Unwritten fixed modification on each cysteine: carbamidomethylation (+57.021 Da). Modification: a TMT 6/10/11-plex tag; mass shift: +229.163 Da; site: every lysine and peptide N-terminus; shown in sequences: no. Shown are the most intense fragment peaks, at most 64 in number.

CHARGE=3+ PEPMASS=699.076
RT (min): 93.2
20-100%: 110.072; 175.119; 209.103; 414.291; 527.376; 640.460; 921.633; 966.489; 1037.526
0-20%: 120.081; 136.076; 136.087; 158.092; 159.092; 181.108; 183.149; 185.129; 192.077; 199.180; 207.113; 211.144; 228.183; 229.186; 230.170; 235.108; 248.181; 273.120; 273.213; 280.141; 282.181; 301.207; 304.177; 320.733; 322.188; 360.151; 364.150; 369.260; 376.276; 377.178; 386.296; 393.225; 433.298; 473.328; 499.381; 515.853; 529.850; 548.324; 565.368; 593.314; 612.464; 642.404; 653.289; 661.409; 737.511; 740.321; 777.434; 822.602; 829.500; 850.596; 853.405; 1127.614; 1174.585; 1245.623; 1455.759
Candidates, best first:
1) ALILPIAHALISFESDR (confidence 0.99)
Share of listed intensity explained: 88% | Precursor neutral mass: 2094.206 Da | Residues whose order the peaks leave open: F13-E14, S15-D16
Fragment annotation: {"imm(H)": 110.072, "imm(F)": 120.081, "y1-NH3": 158.092, "y1": 175.119, "int AH-CO": 181.108, "int LP-CO": 183.149, "int IA": 185.129, "int SF-CO": 207.113, "int AH": 209.103, "int LP": 211.144, "whole tag": 230.170, "int SF": 235.108, "y2-NH3": 273.120, "a1": 273.213, "int AHA": 280.141, "int PIA": 282.181, "b1": 301.207, "int IAH": 322.188, "y3-NH3": 360.151, "int SFE": 364.150, "y3": 377.178, "a2": 386.296, "int IAHA": 393.225, "b2": 414.291, "a3": 499.381, "b3": 527.376, "b8++": 529.850, "b9++": 565.368, "a4": 612.464, "b4": 640.460, "y5": 653.289, "b5": 737.511, "y6": 740.321, "a6": 822.602, "b6": 850.596, "y7": 853.405, "b7": 921.633, "y8": 966.489, "y9": 1037.526, "y10": 1174.585, "y11": 1245.623, "y13": 1455.759}

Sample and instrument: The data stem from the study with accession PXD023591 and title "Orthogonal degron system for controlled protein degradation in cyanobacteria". Sampled organism(s): Synechococcus elongatus PCC 7942 = FACHB-805. Conditions of this sample: strain: PCC 7942; method: TMT labelling, nanoLC-MS/MS Q Exactive HF-X, HCD DDA; mixed conditions: uninduced, 2 h induced, 4 h induced degron system (3 replicates each). The protease here was trypsin.